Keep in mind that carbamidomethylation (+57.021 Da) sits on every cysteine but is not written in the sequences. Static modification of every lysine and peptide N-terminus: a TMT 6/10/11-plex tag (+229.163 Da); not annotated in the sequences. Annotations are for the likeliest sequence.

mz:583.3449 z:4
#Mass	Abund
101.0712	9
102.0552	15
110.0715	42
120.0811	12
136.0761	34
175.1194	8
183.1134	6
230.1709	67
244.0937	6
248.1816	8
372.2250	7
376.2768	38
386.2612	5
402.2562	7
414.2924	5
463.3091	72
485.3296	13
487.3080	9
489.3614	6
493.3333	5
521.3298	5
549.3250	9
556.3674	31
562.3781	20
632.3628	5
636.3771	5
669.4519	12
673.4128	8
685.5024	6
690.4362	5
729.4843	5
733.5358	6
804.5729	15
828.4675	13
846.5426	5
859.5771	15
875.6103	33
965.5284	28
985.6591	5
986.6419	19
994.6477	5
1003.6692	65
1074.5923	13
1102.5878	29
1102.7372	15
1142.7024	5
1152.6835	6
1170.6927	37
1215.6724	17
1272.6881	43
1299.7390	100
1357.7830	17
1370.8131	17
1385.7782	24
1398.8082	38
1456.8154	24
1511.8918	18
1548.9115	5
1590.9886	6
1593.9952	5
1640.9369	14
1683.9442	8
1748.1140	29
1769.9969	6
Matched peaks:
101.0712: Imm-Q
102.0552: Imm-E
120.0811: Imm-F
136.0761: Imm-Y
230.1709: cleaved tag
376.2768: y1
402.2562: b2
463.3091: y2
521.3298: a3
549.3250: b3
562.3781: y3
632.3628: b4-H2O
673.4128: y4-NH3
690.4362: y4
1142.7024: a6
1152.6835: b6-H2O
1170.6927: b6
1299.7390: b7
1370.8131: a8
1398.8082: b8
1511.8918: b9
1640.9369: b10
Rank 1: ATFTYKEVLEQVSK [very high, 99%]
Elemental formula: C99[13C]12H179N20[15N]3O30; Calculated mass: 2329.3502 Da; Share of listed intensity explained: 46%; Protein's organism: Homo sapiens; Precursor neutral mass: 2329.350 Da

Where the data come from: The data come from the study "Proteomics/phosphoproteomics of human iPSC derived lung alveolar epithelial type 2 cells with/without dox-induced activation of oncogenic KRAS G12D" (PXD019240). Organism(s): Homo sapiens. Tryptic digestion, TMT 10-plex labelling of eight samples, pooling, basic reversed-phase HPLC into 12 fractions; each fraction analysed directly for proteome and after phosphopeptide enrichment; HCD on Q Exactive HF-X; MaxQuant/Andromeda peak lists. Sample details: strain: iPSC line with NKX2-1 GFP and SFTPC tdTomato reporters; material: iPSC-derived alveolar epithelial type 2 cells; genotype: doxycycline-inducible KRAS G12D in AAVS1; extract: whole proteome; tmt mix: doxycycline vs vehicle. The proteins underwent trypsin digestion. Instrument used: Q Exactive HF-X. The peak lists were processed by MaxQuant, which moves fragments of known charge to their 1+ m/z.